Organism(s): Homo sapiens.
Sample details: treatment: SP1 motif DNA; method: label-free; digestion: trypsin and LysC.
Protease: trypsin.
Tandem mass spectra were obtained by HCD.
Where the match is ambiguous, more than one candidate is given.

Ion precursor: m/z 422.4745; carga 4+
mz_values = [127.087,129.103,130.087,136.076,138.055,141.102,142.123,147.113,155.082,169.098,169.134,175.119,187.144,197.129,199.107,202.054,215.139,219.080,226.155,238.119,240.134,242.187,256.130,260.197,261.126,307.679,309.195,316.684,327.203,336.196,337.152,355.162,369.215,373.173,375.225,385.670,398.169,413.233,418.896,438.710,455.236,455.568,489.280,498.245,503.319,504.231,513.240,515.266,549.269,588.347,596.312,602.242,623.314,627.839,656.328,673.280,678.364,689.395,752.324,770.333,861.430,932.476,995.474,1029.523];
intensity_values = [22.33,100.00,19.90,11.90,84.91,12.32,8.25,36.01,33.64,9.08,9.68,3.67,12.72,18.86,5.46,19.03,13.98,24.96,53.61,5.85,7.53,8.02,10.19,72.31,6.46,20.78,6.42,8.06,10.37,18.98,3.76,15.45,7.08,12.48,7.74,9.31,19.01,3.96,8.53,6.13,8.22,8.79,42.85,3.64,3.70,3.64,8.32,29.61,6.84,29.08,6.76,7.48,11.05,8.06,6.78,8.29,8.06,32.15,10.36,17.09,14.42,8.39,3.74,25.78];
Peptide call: AM[Oxidation]LTPKPAGGDEKDIK
Confidence: 99%
Also possible: none
PTMs: oxidation on M2
Chemical formula: C72H123N19O25S
Monoisotopic mass: 1685.8658 Da
Precursor error: +1.8 ppm
Explained intensity: 47%
Protein's organism: Homo sapiens
Precursor neutral mass: 1685.869 Da
Order not shown by the fragments: A1-M2, P5-K6, G9-D11
Labelled peaks: 129.103 y1-H2O; 260.197 y2; 147.113 y1; 155.082 b2-CH4SO; 515.266 y10(2+); 1029.523 y10; 219.080 b2; 307.679 y5-H2O(2+); 130.087 y1-NH3; 398.169 internal PAGGD; 355.162 internal DEK-H2O; 861.430 y8; 373.173 internal DEK; 327.203 internal TPK; 418.896 y12(3+); 932.476 y9; 316.684 y5(2+); 678.364 y13(2+); 627.839 y12(2+); 242.187 y2-H2O; 375.225 y3; 369.215 b4-CH4SO; 309.195 internal TPK-H2O; 503.319 y4